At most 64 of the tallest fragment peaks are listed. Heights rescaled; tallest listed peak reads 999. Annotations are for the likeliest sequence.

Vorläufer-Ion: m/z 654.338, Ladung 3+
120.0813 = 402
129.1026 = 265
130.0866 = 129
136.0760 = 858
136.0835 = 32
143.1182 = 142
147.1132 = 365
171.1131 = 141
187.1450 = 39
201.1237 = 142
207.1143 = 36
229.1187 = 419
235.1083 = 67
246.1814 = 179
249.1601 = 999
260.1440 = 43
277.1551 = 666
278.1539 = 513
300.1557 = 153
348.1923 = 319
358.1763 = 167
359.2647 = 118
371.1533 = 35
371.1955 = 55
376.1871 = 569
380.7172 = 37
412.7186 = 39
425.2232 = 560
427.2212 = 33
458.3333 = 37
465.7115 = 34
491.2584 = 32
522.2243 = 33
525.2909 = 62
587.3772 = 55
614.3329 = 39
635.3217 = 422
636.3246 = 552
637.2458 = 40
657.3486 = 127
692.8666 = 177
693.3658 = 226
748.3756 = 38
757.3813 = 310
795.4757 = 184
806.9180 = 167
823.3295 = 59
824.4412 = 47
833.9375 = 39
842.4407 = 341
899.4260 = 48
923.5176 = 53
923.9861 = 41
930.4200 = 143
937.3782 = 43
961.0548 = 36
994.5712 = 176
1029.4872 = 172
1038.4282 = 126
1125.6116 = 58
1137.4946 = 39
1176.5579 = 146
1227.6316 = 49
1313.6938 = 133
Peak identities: 129.1026 [y1-H2O]; 130.0866 [y1-NH3]; 136.0760 [imm Y]; 143.1182 [int. AV-CO]; 147.1132 [y1]; 171.1131 [int. AV]; 201.1237 [int. VE-CO]; 207.1143 [int. YA-CO]; 229.1187 [int. VE]; 235.1083 [int. YA]; 246.1814 [y2]; 249.1601 [a2]; 277.1551 [b2]; 300.1557 [int. AVE]; 348.1923 [b3]; 359.2647 [y3]; 371.1955 [int. AVEA]; 458.3333 [y4]; 587.3772 [y5]; 657.3486 [y12^2]; 692.8666 [y13^2]; 693.3658 [y13^2 isotope]; 748.3756 [y14-H2O^2]; 757.3813 [y14^2]; 795.4757 [y7]; 806.9180 [y15^2]; 842.4407 [y16^2]; 994.5712 [y9]; 1125.6116 [y10]; 1313.6938 [y12]
Putative peptide: IYAVEASTMAQHAEVLVK at M+1
Certainty: fairly confident
Modified residues: none
Elemental formula: C87H142N22O27S
Theoretical neutral mass: 1959.0135 Da
Backbone bonds with an ion: 13 of 17
Protein's organism: Homo sapiens
Precursor neutral mass: 1959.992 Da (M+1 peak)
Order not fixed by the main ion series: I1-Y2, S7-T8, A10-Q11, H12-A13

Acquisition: Species: Homo sapiens. The digesting enzyme was trypsin. Acquired with HCD fragmentation.